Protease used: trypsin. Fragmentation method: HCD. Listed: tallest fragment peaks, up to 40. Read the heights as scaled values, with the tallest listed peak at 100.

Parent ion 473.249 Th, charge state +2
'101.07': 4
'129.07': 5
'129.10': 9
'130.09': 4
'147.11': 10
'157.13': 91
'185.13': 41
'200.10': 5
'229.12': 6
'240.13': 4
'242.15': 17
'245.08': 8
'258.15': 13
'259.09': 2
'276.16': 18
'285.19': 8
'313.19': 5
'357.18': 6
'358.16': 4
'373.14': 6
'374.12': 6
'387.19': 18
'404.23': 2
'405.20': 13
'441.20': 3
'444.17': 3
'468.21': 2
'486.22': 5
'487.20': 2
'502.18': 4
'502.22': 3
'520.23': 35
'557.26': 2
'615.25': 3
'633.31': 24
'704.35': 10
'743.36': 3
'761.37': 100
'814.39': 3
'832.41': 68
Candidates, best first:
  LAGAIDEEK [99%]
Molecular formula: C40H68N10O16
Theoretical neutral mass: 944.4815 Da
Bonds covered: 8 of 8
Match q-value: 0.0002
Peptide ends: one end was not made by the enzyme
Order not fixed by the main ion series: none
Fragment ions: int(AG-CO) = 101.07, int(AG) = 129.07, y1-H2O = 129.10, y1-NH3 = 130.09, y1 = 147.11, a2 = 157.13, b2 = 185.13, int(AGA) = 200.10, int(ID) = 229.12, b3 = 242.15, int(DE) = 245.08, y2-H2O = 258.15, int(EE) = 259.09, y2 = 276.16, a4 = 285.19, b4 = 313.19, int(GAID) = 357.18, int(IDE) = 358.16, int(DEE) = 374.12, y3-H2O = 387.19, y3 = 405.20, int(IDEE) = 487.20, y4-H2O = 502.22, y4 = 520.23, y5 = 633.31, y6 = 704.35, y7-H2O = 743.36, y7 = 761.37, y8-H2O = 814.39, y8 = 832.41